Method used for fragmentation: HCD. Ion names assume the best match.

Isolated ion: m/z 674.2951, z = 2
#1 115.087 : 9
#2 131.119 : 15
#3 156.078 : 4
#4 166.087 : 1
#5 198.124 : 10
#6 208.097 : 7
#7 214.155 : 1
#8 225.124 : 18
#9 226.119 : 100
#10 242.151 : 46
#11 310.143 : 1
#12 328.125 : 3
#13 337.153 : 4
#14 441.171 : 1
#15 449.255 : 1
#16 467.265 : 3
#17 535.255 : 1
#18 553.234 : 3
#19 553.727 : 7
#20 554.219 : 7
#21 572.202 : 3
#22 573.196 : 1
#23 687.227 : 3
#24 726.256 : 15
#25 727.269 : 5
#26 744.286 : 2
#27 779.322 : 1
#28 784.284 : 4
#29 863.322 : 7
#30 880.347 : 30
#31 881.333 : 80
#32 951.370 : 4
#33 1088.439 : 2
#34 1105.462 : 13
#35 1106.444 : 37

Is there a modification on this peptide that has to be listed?
No modifications to list.

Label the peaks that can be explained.
156.078 [y1], 328.125 [y3], 572.202 [y5], 687.227 [y6], 784.284 [y7], 881.333 [y8], 441.171 [y8^2+], 1106.444 [y10], 553.727 [y10^2+], 242.151 [b2], 467.265 [b4], 863.322 [y8-H2O], 1088.439 [y10-H2O], 225.124 [b2-NH3], 449.255 [b4-H2O], 214.155 [a2], 198.124 [internal-QP-CO], 226.119 [internal-QP], 310.143 [internal-PPD], 535.255 [internal-PQPPD]

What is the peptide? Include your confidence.
IQPQPPDEDGDH (99%)

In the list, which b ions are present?
b2 and b4.

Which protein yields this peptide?
Uncharacterized protein KIAA1143 (KIAA1143, Q96AT1), residues 38 to 49.

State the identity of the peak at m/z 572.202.
You are looking at y5 at m/z 572.202, which corresponds to the last 5 residues (EDGDH), charge 1+.